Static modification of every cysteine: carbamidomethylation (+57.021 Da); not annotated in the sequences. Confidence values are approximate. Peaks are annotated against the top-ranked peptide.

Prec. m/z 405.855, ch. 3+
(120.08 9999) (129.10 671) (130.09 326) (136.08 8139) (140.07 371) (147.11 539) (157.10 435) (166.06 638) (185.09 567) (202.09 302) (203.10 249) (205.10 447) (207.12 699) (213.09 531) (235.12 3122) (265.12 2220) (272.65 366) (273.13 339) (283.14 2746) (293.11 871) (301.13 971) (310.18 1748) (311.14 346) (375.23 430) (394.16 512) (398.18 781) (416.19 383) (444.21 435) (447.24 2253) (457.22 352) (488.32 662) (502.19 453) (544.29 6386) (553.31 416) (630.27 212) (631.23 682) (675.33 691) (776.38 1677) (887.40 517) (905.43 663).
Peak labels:
147.11  y1
310.18  y2
447.24  y3
544.29  y4
272.65  y4(2+)
675.33  y5
776.38  y6
311.14  b2
129.10  y1-H2O
130.09  y1-NH3
887.40  y7-H2O
444.21  y7-H2O(2+)
283.14  a2
207.12  internal-PH-CO
235.12  internal-PH
265.12  internal-YE-CO
273.13  internal-HY-CO
293.11  internal-YE
301.13  internal-HY
394.16  internal-YET
398.18  internal-PHY
120.08  imm(F)
136.08  imm(Y)
Likeliest peptide: FYETMPHYK
Chance of being right: 0.99
Not ruled out: -
PTMs: none | Formula: C58H78N12O15S | Theoretical neutral mass: 1214.5430 Da | Intensity explained: 86% | Bond coverage: 7 of 8 | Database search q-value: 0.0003 | Precursor neutral mass: 1214.543 Da

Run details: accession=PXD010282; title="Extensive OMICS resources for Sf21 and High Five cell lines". Species listed for the study: Spodoptera frugiperda and Trichoplusia ni. enzyme=trypsin. Multiply charged fragments may be listed at their singly charged m/z, since the data were charge-deconvoluted.